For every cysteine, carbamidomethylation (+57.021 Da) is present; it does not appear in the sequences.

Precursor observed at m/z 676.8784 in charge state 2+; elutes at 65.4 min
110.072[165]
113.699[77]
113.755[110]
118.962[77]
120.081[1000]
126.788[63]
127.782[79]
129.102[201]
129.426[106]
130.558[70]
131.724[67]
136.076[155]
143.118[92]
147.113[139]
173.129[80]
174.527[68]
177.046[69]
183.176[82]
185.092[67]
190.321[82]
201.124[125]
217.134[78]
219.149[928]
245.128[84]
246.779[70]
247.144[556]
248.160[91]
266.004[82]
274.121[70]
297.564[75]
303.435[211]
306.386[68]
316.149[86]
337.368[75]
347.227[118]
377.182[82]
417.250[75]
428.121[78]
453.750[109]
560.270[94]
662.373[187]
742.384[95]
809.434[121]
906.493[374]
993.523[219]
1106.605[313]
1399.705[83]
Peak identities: [(147.113, "y_1"), (347.227, "y_3"), (662.373, "y_6"), (809.434, "y_7"), (906.493, "y_8"), (453.750, "y_8²⁺"), (993.523, "y_9"), (1106.605, "y_10"), (247.144, "b_2"), (129.102, "y_1-H2O"), (219.149, "a_2"), (173.129, "int LS-CO"), (185.092, "int SP"), (201.124, "int LS"), (217.134, "int PF-CO"), (245.128, "int PF"), (316.149, "int SLD"), (560.270, "int PFSLD"), (120.081, "Imm-F")]
Top candidate: FVLSPFSLDLSK, confident, 99%
Modifications: none; Elemental formula: C65H101N13O18; Mass error: +2.6 ppm; Cleavages seen: 7 of 11; Neutral mass: 1351.742 Da

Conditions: enzyme=trypsin. Which instrument? Q Exactive HF-X.